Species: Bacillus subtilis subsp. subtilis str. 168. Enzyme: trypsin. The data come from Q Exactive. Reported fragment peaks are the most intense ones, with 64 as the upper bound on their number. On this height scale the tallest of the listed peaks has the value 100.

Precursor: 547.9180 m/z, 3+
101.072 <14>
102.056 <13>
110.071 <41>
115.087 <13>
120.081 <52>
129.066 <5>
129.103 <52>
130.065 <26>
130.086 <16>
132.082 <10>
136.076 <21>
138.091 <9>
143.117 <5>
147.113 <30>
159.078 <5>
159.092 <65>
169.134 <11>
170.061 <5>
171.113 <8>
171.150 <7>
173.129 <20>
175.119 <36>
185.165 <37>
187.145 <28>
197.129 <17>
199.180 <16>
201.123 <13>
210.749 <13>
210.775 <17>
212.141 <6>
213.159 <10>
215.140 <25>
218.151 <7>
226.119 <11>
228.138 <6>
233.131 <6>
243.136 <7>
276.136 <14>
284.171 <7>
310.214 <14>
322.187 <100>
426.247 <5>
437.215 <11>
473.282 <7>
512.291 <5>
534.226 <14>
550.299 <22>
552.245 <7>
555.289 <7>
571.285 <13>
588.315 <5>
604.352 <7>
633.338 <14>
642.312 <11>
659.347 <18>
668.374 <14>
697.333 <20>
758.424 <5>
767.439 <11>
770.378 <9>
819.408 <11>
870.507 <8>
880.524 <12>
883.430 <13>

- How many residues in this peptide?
  12 residues in total.

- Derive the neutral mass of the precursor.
  Multiplying (m/z − 1.00728) by 3 gives a neutral mass of 1640.732 Da.

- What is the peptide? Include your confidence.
  M[+15.9949]KEEPQWM[+15.9949]LDFR
Certainty: firm, 99%

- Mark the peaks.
  101.072 is Imm-Q | 102.056 is Imm-E | 120.081 is Imm-F | 159.092 is Imm-W | 175.119 is y1 | 212.141 is b2-CH4SO | 276.136 is b2 | 322.187 is y2 | 437.215 is y3 | 534.226 is b4 | 550.299 is y4 | 633.338 is y5-CH4SO | 697.333 is y5